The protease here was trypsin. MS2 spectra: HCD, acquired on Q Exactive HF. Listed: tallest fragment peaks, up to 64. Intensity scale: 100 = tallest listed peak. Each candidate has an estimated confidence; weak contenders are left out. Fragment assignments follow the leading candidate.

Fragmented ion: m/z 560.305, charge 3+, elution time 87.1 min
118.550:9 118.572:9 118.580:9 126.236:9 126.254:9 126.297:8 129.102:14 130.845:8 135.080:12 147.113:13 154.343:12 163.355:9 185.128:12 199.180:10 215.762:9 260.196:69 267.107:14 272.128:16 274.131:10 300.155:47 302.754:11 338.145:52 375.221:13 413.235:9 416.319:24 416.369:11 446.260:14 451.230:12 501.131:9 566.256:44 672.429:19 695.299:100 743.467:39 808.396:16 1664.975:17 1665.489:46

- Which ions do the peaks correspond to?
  {"y_1-H2O": 129.102, "y_1": 147.113, "internal-AI": 185.128, "y_2": 260.196, "b_2": 267.107, "internal-AID": 300.155, "b_3": 338.145, "y_3": 375.221, "y_4": 446.260, "b_4": 451.230, "b_5": 566.256, "y_6": 672.429, "b_6": 695.299, "y_7": 743.467}

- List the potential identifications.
  #1 [+42.0106]-SHAIDELQAIIADLK - almost certain

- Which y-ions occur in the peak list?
  y1, y2, y3, y4, y6 and y7.

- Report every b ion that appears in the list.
  b2, b3, b4, b5 and b6.

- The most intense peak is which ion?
  At m/z 695.299 the ion is b_6, which denotes the first 6 residues (SHAIDE), charge 1+.